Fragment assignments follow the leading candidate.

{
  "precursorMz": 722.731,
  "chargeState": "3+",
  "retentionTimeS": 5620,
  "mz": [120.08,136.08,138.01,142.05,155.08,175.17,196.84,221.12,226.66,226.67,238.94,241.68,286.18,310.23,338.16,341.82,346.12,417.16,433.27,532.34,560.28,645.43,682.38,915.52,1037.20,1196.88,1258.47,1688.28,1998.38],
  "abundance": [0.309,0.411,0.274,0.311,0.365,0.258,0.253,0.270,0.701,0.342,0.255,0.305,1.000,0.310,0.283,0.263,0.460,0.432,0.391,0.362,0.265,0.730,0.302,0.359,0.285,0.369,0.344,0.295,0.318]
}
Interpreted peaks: 286.18 = y3+, 433.27 = b1+, 532.34 = b2+, 645.43 = b3+, 136.08 = imm Y
Sequence: [TMTpro]-QVLSNTLDNIAYIMPGL, 90%
Calculated mass: 2165.1727 Da; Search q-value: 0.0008; Organism: Homo sapiens; Observed mass: 2165.171 Da

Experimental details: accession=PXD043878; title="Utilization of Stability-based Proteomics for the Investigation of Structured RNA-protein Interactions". Taxon: Homo sapiens. Experimental condition: strain: LNCaP; material: nuclear lysate. The proteins underwent trypsin digestion. Fragmentation was carried out by HCD, with Orbitrap Exploris 480 as the instrument.